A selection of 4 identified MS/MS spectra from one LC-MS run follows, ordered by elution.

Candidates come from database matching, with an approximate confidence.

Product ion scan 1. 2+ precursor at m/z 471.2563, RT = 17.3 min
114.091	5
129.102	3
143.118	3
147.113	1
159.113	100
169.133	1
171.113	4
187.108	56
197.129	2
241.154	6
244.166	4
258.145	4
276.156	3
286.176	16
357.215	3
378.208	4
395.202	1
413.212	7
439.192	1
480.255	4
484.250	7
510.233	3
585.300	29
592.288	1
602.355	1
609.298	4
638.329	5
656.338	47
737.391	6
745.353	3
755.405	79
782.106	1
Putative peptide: SVVATAHEK - 0.99
Precursor error: +0.3 ppm
Explained peaks:
114.091	5	?
129.102	3	y1-H2O
143.118	3	internal VA-CO
147.113	1	y1
159.113	100	a2
169.133	1	?
171.113	4	internal VA
187.108	56	b2
197.129	2	?
241.154	6	?
244.166	4	?
258.145	4	y2-H2O
276.156	3	y2
286.176	16	b3
357.215	3	b4
378.208	4	y7^2
395.202	1	y3-H2O
413.212	7	y3
439.192	1	internal TAHE
480.255	4	?
484.250	7	y4
510.233	3	?
585.300	29	y5
592.288	1	?
602.355	1	?
609.298	4	?
638.329	5	y6-H2O
656.338	47	y6
737.391	6	y7-H2O
745.353	3	?
755.405	79	y7
782.106	1	?

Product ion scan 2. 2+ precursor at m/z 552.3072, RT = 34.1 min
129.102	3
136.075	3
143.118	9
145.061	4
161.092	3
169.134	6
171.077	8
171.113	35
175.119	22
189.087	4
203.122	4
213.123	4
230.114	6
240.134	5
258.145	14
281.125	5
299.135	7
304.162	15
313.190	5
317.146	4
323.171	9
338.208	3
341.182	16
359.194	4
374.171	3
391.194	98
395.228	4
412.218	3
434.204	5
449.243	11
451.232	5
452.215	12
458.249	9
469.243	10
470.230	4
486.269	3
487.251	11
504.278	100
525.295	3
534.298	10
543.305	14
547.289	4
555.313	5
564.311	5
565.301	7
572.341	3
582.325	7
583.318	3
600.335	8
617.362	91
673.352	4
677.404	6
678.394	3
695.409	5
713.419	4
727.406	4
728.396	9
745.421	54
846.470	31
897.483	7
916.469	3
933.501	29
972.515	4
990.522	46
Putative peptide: LGSTQLLSER - 0.99
Precursor error: +1.5 ppm
Explained peaks:
129.102	3	?
136.075	3	?
143.118	9	a2
145.061	4	internal GS
161.092	3	internal ST-CO
169.134	6	?
171.077	8	internal ST-H2O
171.113	35	b2
175.119	22	y1
189.087	4	internal ST
203.122	4	?
213.123	4	?
230.114	6	internal TQ
240.134	5	b3-H2O
258.145	14	b3
281.125	5	?
299.135	7	internal STQ-H2O
304.162	15	y2
313.190	5	?
317.146	4	internal STQ
323.171	9	?
338.208	3	?
341.182	16	b4-H2O
359.194	4	b4
374.171	3	y3-NH3
391.194	98	y3
395.228	4	?
412.218	3	?
434.204	5	?
449.243	11	?
451.232	5	?
452.215	12	?
458.249	9	y8-H2O^2
469.243	10	b5-H2O
470.230	4	?
486.269	3	y4-H2O
487.251	11	b5
504.278	100	y4
525.295	3	?
534.298	10	?
543.305	14	precursor-H2O^2
547.289	4	?
555.313	5	?
564.311	5	?
565.301	7	?
572.341	3	a6
582.325	7	b6-H2O
583.318	3	?
600.335	8	b6
617.362	91	y5
673.352	4	?
677.404	6	?
678.394	3	?
695.409	5	b7-H2O
713.419	4	b7
727.406	4	y6-H2O
728.396	9	y6-NH3
745.421	54	y6
846.470	31	y7
897.483	7	?
916.469	3	y8-NH3
933.501	29	y8
972.515	4	y9-H2O
990.522	46	y9

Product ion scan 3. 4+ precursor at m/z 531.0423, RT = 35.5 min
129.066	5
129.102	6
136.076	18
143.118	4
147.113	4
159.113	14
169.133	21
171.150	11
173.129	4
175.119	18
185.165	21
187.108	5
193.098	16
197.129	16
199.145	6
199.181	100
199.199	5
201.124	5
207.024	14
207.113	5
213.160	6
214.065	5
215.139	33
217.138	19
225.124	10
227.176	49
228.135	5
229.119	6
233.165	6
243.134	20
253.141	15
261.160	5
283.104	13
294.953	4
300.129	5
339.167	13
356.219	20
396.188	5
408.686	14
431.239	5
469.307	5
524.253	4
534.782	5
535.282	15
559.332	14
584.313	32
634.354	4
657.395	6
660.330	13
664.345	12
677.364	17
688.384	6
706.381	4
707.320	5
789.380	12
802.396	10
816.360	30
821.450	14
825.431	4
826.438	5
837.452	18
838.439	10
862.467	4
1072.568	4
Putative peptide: IIEINGQSVVATAHEKIVQ[+0.9840]A - 0.90
Precursor error: -3.6 ppm
Explained peaks:
129.066	5	?
129.102	6	?
136.076	18	?
143.118	4	?
147.113	4	?
159.113	14	?
169.133	21	?
171.150	11	?
173.129	4	?
175.119	18	?
185.165	21	?
187.108	5	?
193.098	16	?
197.129	16	?
199.145	6	?
199.181	100	a2
199.199	5	?
201.124	5	?
207.024	14	?
207.113	5	?
213.160	6	?
214.065	5	?
215.139	33	?
217.138	19	?
225.124	10	?
227.176	49	b2
228.135	5	?
229.119	6	?
233.165	6	?
243.134	20	?
253.141	15	?
261.160	5	?
283.104	13	?
294.953	4	?
300.129	5	internal NGQ
339.167	13	?
356.219	20	b3
396.188	5	?
408.686	14	?
431.239	5	y4
469.307	5	b4
524.253	4	?
534.782	5	y10^2
535.282	15	?
559.332	14	y5
584.313	32	y11^2
634.354	4	?
657.395	6	?
660.330	13	?
664.345	12	?
677.364	17	y13^2
688.384	6	y6
706.381	4	?
707.320	5	?
789.380	12	?
802.396	10	?
816.360	30	?
821.450	14	?
825.431	4	y7
826.438	5	?
837.452	18	b8-H2O
838.439	10	b8-NH3
862.467	4	?
1072.568	4	?

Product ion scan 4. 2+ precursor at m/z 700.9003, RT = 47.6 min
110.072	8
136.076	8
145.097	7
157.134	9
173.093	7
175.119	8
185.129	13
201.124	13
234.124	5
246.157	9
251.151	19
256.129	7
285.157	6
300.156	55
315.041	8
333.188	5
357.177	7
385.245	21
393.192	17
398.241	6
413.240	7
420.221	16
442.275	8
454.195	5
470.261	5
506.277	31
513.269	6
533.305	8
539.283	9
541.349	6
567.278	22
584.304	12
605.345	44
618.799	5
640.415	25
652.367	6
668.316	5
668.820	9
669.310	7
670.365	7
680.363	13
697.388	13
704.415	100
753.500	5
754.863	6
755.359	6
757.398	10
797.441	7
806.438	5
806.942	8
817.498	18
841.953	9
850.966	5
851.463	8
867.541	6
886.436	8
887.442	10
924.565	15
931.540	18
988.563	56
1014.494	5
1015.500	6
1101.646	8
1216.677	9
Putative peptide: IADIGNIVVLM[+15.9949]AR - 0.99
Precursor error: +0.2 ppm
Explained peaks:
110.072	8	?
136.076	8	?
145.097	7	?
157.134	9	a2
173.093	7	?
175.119	8	y1
185.129	13	b2
201.124	13	?
234.124	5	?
246.157	9	y2
251.151	19	?
256.129	7	?
285.157	6	internal IGN
300.156	55	b3
315.041	8	?
333.188	5	?
357.177	7	internal ADIG
385.245	21	a4
393.192	17	y3
398.241	6	internal IGNI
413.240	7	b4
420.221	16	?
442.275	8	y4-CH4SO
454.195	5	?
470.261	5	b5
506.277	31	y4
513.269	6	?
533.305	8	?
539.283	9	?
541.349	6	y5-CH4SO
567.278	22	b6-NH3
584.304	12	b6
605.345	44	y5
618.799	5	?
640.415	25	y6-CH4SO
652.367	6	?
668.316	5	?
668.820	9	?
669.310	7	?
670.365	7	?
680.363	13	b7-NH3
697.388	13	b7
704.415	100	y6
753.500	5	y7-CH4SO
754.863	6	?
755.359	6	?
757.398	10	?
797.441	7	?
806.438	5	?
806.942	8	?
817.498	18	y7
841.953	9	?
850.966	5	?
851.463	8	?
867.541	6	y8-CH4SO
886.436	8	?
887.442	10	?
924.565	15	y9-CH4SO
931.540	18	y8
988.563	56	y9
1014.494	5	?
1015.500	6	?
1101.646	8	y10
1216.677	9	y11

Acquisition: Organism of origin: Homo sapiens. The peptide ions were fragmented by HCD.